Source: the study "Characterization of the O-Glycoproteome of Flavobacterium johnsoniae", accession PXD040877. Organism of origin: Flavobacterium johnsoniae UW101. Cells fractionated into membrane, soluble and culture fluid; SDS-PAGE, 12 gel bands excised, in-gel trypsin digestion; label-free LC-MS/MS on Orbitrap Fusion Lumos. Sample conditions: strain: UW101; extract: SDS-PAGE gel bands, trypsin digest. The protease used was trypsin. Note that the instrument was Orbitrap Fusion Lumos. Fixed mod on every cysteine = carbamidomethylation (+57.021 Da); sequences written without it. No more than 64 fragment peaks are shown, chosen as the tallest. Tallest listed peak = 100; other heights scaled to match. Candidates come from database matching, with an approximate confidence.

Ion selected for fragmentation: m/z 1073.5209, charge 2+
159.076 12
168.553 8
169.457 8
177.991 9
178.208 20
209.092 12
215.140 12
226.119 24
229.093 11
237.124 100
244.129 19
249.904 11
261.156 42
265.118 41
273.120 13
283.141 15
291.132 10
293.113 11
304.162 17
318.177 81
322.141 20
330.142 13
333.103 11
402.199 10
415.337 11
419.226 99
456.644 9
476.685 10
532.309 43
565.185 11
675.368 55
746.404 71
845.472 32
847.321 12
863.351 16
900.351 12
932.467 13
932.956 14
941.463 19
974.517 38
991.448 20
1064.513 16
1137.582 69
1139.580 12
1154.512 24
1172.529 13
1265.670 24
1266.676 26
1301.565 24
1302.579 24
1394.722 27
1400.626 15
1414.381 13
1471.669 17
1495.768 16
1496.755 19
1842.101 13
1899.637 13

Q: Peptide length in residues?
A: 19 residues long.

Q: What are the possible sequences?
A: TYGTNNTEKYEVAE[+14.0157]LTGNK (90%)

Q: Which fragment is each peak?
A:
- 237.12: a2
- 419.23: y4
- 318.18: y3
- 746.40: y7
- 1137.58: y10
- 675.37: y6
- 532.31: y5
- 261.16: y2
- 265.12: b2
- 974.52: y9
- 845.47: y8
- 1394.72: y12
- 1266.68: y11 isotope
- 1265.67: y11
- 1154.51: b10-H2O
- 1302.58: b11 isotope
- 1301.57: b11
- 991.45: b9-H2O
- 322.14: b3
- 244.13: y2-NH3
- 941.46: y17^2+
- 1471.67: b13
- 863.35: b8-H2O
- 1495.77: y13
- 1064.51: prec-H2O^2+
- 1400.63: b12
- 932.96: y17-NH3^2+
- 273.12: internal-GTN
- 1172.53: b10
- 932.47: y17-H2O^2+
- 330.14: internal-TNN
- 159.08: internal-GT
- 215.14: internal-LT
- 229.09: internal-NN
- 293.11: internal-YE
- 402.20: y4-NH3

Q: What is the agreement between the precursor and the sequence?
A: m/z (calc) = 1073.5186; error = +2.2 ppm.

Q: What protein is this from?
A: Hypothetical lipoprotein (Fjoh_1606, A5FJI1), residues 102 to 120.